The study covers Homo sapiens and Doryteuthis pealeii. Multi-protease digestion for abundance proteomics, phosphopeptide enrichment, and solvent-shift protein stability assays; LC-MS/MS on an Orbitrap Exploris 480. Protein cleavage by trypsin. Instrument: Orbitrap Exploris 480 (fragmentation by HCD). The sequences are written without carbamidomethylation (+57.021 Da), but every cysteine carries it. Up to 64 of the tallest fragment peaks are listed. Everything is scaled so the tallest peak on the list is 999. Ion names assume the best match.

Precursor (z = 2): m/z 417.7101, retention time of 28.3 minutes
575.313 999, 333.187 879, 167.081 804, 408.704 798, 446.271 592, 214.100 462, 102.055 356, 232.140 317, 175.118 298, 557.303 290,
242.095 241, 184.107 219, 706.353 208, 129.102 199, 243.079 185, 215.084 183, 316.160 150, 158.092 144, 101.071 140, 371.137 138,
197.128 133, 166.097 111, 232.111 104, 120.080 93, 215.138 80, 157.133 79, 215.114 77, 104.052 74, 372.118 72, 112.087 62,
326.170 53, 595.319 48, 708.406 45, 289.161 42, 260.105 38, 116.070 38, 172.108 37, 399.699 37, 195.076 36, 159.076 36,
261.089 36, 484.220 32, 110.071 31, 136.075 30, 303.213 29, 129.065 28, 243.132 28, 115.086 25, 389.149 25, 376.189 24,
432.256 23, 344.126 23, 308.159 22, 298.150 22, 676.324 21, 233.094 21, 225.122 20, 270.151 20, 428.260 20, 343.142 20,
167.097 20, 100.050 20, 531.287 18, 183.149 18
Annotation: {"101.071": "a1", "102.055": "imm(E)", "104.052": "imm(M)", "112.087": "imm(R-NH3)", "158.092": "y1-NH3", "159.076": "internal-TG", "175.118": "y1", "197.128": "internal-IT-H2O", "215.114": "y2-NH3", "215.138": "internal-IT", "225.122": "internal-EI-H2O", "232.111": "a2", "232.140": "y2", "233.094": "internal-ME-CO", "242.095": "b2-H2O", "243.079": "b2-NH3", "243.132": "internal-EI", "260.105": "b2", "261.089": "internal-ME", "316.160": "y3-NH3", "333.187": "y3", "371.137": "b3-H2O", "372.118": "b3-NH3", "389.149": "b3", "408.704": "precursor-H2O^2", "428.260": "y4-H2O", "446.271": "y4", "484.220": "b4-H2O", "557.303": "y5-H2O", "575.313": "y5", "706.353": "y6"}
Likeliest peptide: QMEITGR 0.99
Chemical formula: C33H59N11O12S
Monoisotopic mass: 833.4065 Da
Precursor error: -1.1 ppm
Bond coverage: 6 of 6
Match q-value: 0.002
Protein: Syntaxin (O46345)
Position in protein: 155-161
Neutral mass: 833.406 Da